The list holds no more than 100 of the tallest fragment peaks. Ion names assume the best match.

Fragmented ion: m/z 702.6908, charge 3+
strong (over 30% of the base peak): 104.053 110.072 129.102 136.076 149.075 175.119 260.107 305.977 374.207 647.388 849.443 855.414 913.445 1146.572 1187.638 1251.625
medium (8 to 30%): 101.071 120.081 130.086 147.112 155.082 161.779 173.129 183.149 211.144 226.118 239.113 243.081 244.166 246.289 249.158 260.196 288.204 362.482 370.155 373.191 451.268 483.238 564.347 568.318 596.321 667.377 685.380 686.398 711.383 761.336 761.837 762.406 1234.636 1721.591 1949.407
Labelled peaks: 175.119 -> y1 +R | 288.204 -> y2 +I | 451.268 -> y3 +Y | 564.347 -> y4 +I | 711.383 -> y5 +M(ox) | 913.445 -> y7 +SD | 1251.625 -> y11 | 260.107 -> b2 +MQ | 373.191 -> b3 +I | 855.414 -> b7 | 647.388 -> y5-CH4SO | 849.443 -> y7-CH4SO | 1187.638 -> y11-CH4SO | 1234.636 -> y11-NH3 | 243.081 -> b2-NH3 | 155.082 -> internal PG | 183.149 -> internal LP-CO | 211.144 -> internal LP | 226.118 -> internal PGA | 239.113 -> internal TH | 370.155 -> internal MTH | 483.238 -> internal IMTH | 101.071 -> immonium Q | 104.053 -> immonium M | 110.072 -> immonium H | 136.076 -> immonium Y
ID: MQIMTHLPGAISDM(ox)IYIR
Confidence: almost certain
Mass error: +1.6 ppm; Share of listed intensity explained: 63%; Backbone bonds with an ion: 9 of 17; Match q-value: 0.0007; Protein: D-beta-hydroxybutyrate dehydrogenase, mitochondrial (BDH1, Q02338); Neutral mass: 2105.051 Da; Residues the ladder does not order: M1-Q2, M4-L7, P8-I11, S12-D13

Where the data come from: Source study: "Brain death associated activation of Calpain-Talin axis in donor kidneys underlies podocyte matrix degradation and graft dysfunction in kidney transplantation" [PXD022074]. Sampled organism(s): Homo sapiens. Conditions of this sample: run type: fraction series; material: kidney cortex biopsy, pooled; fraction: gel slice 17. Enzyme: trypsin. The instrument was Q Exactive HF.